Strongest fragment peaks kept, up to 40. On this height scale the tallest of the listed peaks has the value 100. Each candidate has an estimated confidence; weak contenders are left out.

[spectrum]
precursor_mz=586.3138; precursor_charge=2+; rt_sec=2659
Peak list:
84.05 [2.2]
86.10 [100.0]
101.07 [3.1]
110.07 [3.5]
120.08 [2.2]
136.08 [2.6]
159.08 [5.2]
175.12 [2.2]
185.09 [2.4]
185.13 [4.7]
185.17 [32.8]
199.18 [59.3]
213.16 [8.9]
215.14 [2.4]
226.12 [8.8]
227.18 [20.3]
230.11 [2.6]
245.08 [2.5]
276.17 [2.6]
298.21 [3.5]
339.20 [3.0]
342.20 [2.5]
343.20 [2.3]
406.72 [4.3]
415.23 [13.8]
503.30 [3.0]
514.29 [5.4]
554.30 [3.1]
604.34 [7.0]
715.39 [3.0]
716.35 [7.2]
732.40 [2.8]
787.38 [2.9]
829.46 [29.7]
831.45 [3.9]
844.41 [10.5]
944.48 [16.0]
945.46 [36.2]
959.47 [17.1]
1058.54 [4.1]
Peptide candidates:
- LIDPQTQVTR isolated at M+1 [90%]
Modifications: none
Formula: C50H87N15O17
Monoisotopic mass: 1169.6404 Da
From protein: DCC-interacting protein 13-alpha (APPL1, Q9UKG1)
Position in protein: 554-563
Precursor neutral mass: 1170.613 Da (M+1 peak)
Residues the ladder does not order: Q7-V8
Ion assignments: immonium L/I 86.10, a2 199.18, y7 829.46, b2 227.18, y8 944.48, y7(2+) 415.23, int(PQ) 226.12, y5 604.34, y7-NH3(2+) 406.72, int(PQTQV) 554.30, immonium Q 101.07, y4 503.30, y6 732.40, int(QT) 230.11, y2 276.17, b3 342.20, y1 175.12, immonium Q-NH3 84.05

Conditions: Sample from Homo sapiens. Peptides were generated by digestion with trypsin. The fragmentation method was HCD.